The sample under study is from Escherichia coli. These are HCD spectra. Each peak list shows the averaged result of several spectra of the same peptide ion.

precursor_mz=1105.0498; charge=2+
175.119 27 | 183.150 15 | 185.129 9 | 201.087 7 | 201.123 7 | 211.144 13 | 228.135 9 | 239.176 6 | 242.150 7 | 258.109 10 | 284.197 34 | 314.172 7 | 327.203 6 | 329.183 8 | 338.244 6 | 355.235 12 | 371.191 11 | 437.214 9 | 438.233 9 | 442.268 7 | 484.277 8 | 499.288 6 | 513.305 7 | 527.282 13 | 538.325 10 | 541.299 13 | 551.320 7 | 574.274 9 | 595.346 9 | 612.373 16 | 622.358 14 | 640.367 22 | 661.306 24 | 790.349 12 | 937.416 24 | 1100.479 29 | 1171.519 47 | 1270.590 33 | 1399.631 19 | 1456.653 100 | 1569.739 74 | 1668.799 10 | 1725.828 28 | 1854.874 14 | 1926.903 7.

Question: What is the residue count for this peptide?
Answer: A total of 20 residues.

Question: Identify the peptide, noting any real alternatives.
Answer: GLLAEGVLGEVAYFESHFDR (99%)

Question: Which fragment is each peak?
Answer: {"175.119": "y1", "185.129": "LA internal", "201.087": "AE internal", "258.109": "AEG internal", "284.197": "b3", "314.172": "LAE internal", "327.203": "GVLG internal", "355.235": "b4", "371.191": "LAEG internal", "437.214": "y3", "484.277": "b5", "513.305": "a6", "541.299": "b6", "574.274": "y4", "612.373": "a7", "622.358": "b7-H2O", "640.367": "b7", "661.306": "y5", "790.349": "y6", "937.416": "y7", "1100.479": "y8", "1171.519": "y9", "1270.590": "y10", "1399.631": "y11", "1456.653": "y12", "1569.739": "y13", "1668.799": "y14", "1725.828": "y15", "1854.874": "y16"}